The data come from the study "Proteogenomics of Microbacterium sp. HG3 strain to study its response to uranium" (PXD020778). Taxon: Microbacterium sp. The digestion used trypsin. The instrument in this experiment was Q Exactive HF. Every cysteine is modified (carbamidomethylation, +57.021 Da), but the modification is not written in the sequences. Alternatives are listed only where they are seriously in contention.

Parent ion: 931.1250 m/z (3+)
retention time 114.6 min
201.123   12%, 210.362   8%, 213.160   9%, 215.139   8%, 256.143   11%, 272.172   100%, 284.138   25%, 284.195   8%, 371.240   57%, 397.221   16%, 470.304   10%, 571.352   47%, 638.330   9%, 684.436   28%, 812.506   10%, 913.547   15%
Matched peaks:
m/z 201.123: int. SL
m/z 215.139: int. LT
m/z 256.143: int. PW-28
m/z 272.172: y2
m/z 284.138: int. PW
m/z 371.240: y3
m/z 397.221: int. PWL
m/z 470.304: y4
m/z 571.352: y5
m/z 638.330: b6-18
m/z 684.436: y6
m/z 812.506: y7
m/z 913.547: y8
Proposed peptides:
  GTTPWLAESLEWNDDYTQLTVVPR (very likely)
Molecular formula: C126H187N31O41 | Calculated monoisotopic mass: 2790.3501 Da | Matched intensity: 93% | Backbone bonds with an ion: 7 of 23 | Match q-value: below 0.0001 | Neutral mass: 2790.353 Da | Order not shown by the fragments: G1-Y16, P23-R24